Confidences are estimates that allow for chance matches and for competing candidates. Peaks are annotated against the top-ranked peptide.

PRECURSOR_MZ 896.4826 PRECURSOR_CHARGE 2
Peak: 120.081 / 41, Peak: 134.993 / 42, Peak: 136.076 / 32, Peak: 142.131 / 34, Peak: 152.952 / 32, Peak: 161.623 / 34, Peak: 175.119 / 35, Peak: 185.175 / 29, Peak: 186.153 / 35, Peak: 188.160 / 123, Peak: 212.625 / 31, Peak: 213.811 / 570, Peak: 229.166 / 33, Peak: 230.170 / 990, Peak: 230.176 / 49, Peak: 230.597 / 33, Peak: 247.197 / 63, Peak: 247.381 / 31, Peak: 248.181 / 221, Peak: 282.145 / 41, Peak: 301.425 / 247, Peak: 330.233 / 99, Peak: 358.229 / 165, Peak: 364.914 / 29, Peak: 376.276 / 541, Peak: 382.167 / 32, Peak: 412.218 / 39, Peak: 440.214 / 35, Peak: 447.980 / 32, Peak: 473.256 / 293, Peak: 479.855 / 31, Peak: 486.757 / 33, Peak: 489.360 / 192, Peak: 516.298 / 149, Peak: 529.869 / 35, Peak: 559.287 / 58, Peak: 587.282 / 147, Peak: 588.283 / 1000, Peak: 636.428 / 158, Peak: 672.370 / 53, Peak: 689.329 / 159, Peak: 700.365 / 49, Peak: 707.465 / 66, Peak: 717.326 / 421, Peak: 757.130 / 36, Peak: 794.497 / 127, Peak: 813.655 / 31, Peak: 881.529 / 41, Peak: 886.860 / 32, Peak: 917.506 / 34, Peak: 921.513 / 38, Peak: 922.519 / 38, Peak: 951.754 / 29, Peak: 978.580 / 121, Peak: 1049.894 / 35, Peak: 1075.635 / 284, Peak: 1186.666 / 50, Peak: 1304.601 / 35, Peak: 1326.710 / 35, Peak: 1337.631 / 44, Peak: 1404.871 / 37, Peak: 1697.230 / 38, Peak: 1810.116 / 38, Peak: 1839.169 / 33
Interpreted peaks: b3 (588.283), tag ion (230.170), y1 (376.276), b4 (717.326), b2 (473.256), y8 (1075.635), y2 (489.360), b1 (358.229), a4 (689.329), y3 (636.428), PPSSAF internal (587.282), y5 (794.497), y7 (978.580), a1 (330.233), y4 (707.465), y9-H2O (1186.666), imm F (120.081), y6 (881.529), PPS internal (282.145), PPSSA internal (440.214)
Rank 1: [TMT6plex]-QDDEPPSSAFIK[TMT6plex], 0.99
Mods: a TMT 6/10/11-plex tag on the N-terminus and a TMT 6/10/11-plex tag on K12 | Calculated mass: 1790.9456 Da | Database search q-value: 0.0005 | Order not shown by the fragments: none

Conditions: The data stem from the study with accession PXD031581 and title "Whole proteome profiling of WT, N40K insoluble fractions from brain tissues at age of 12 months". Derived from Mus musculus. Conditions of this sample: run type: fraction series; material: hippocampus; time: 12 months of age; extract: RIPA-insoluble fraction (8 M urea, 2% SDS); tmt mix: wild type and N40K transgenic; fraction: 32. Proteins were subjected to digestion with trypsin. Peptides were fragmented with HCD and the spectra were recorded on Q Exactive HF.